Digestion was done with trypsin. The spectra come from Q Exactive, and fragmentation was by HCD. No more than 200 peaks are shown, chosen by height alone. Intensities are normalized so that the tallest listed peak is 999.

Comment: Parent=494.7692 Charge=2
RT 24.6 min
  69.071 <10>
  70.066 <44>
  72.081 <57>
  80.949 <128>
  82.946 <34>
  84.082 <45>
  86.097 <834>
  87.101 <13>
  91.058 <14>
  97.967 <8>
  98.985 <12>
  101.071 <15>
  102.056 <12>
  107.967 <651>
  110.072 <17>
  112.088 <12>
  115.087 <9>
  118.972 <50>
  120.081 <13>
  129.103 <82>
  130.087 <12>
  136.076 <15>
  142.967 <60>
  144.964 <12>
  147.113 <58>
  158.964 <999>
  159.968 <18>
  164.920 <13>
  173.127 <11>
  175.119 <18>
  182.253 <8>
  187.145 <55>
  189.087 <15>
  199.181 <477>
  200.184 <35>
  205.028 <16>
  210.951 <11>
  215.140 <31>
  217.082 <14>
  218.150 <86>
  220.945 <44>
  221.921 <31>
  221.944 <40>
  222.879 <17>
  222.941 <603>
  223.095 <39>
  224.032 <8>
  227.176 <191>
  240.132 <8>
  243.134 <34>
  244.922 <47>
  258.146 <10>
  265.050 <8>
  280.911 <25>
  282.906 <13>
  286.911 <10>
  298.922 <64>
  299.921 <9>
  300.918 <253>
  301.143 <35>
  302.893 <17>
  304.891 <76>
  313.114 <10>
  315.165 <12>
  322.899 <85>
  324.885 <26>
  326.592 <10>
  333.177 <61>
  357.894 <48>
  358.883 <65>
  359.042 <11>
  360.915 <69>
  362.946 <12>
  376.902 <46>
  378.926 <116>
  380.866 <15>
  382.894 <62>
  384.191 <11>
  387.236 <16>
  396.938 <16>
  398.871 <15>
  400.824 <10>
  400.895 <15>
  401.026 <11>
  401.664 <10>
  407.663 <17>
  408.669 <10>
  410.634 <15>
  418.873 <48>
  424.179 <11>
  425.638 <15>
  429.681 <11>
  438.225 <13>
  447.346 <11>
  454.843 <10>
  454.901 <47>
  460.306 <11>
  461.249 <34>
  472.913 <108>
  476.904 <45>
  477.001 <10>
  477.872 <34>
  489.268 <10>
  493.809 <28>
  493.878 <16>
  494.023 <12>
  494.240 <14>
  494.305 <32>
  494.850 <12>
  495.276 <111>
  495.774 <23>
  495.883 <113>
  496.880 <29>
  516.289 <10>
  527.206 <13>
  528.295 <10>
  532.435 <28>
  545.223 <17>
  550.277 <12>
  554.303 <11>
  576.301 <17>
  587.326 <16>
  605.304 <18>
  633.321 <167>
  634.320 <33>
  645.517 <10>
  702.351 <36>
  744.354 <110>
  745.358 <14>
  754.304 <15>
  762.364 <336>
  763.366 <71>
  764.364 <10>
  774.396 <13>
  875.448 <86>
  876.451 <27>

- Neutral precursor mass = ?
  Multiplying (m/z − 1.00728) by 2 gives a neutral mass of 987.524 Da.

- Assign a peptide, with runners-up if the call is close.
  ILEGSGVDAK (prob. 99%)

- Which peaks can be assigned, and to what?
  Imm-L/I = 86.097, a2 = 199.181, y8 = 762.364, b2 = 227.176, y7 = 633.321, y8-H2O = 744.354, y9 = 875.448, y2 = 218.150, y1-H2O = 129.103, y8 isotope = 763.366, y3 = 333.177, y1 = 147.113, Imm-V = 72.081, Imm-K-NH3 = 84.082, a2 isotope = 200.184, y7 isotope = 634.320, y9 isotope = 876.451, y6 = 576.301, y8-H2O isotope = 745.358, y9++ = 438.225, Imm-L/I isotope = 87.101, y1-NH3 = 130.087, y3-H2O = 315.165, Imm-E = 102.056, y5 = 489.268, y8 2nd isotope = 764.364

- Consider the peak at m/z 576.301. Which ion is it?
  m/z 576.301 represents y6, namely the last 6 residues (SGVDAK), charge 1+.

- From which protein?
  TRPM8 channel-associated factor 1 (TCAF1, Q9Y4C2), residues 104 to 113.

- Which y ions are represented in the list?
  y1, y2, y3, y5, y6, y7, y8 and y9.

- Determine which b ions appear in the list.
  b2.